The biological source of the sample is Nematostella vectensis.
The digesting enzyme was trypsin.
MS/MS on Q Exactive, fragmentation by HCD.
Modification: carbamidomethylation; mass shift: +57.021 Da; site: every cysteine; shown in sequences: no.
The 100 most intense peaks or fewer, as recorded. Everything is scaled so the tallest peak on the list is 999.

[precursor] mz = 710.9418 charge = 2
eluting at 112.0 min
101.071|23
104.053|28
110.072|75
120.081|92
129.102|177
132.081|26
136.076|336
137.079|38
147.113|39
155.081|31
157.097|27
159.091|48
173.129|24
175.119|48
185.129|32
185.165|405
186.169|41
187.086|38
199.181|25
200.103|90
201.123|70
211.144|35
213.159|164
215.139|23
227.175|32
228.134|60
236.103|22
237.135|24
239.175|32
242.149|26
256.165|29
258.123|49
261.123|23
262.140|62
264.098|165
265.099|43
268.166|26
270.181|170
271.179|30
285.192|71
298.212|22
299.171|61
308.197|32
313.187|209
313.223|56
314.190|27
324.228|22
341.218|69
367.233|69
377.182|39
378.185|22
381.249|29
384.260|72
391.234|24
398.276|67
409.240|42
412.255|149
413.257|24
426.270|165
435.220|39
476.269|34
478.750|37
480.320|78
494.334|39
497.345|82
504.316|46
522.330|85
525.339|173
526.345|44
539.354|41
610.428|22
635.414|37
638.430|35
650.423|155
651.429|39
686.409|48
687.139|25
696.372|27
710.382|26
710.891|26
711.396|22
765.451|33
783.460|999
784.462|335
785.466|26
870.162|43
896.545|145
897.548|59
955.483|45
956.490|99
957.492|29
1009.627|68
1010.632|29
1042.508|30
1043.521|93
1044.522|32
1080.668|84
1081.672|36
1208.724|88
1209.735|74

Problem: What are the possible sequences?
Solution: LVGAALIPPLTIKD
ID confidence: 99%
Also possible: none in contention

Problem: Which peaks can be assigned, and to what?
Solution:
- y2, 262.140
- y4, 476.269
- y6, 686.409
- y7, 783.460
- y8, 896.545
- y9, 1009.627
- y10, 1080.668
- y12, 1208.724
- b2, 213.159
- b3, 270.181
- b4, 341.218
- b5, 412.255
- b6, 525.339
- b7, 638.430
- y7-H2O, 765.451
- b13-H2O 2+, 635.414
- a2, 185.165
- a4, 313.223
- a5, 384.260
- a6, 497.345
- a7, 610.428
- int. VG-CO, 129.102
- int. VG, 157.097
- int. AL, 185.129
- int. LI-CO, 199.181
- int. GAA, 200.103
- int. IP, 211.144
- int. LT, 215.139
- int. LI, 227.175
- int. VGA, 228.134
- int. AAL, 256.165
- int. ALI, 298.212
- int. VGAA, 299.171
- int. IPP, 308.197
- int. GAAL, 313.187
- int. LIP, 324.228
- int. PPLTI, 522.330
- int. PPLTIK, 650.423
- a2 13C, 186.169
- int. GAAL 13C, 314.190
- b5 13C, 413.257
- b6 13C, 526.345
- int. PPLTIK 13C, 651.429
- y7 13C, 784.462
- y7 13C2, 785.466
- y8 13C, 897.548
- y9 13C, 1010.632
- y10 13C, 1081.672
- y12 13C, 1209.735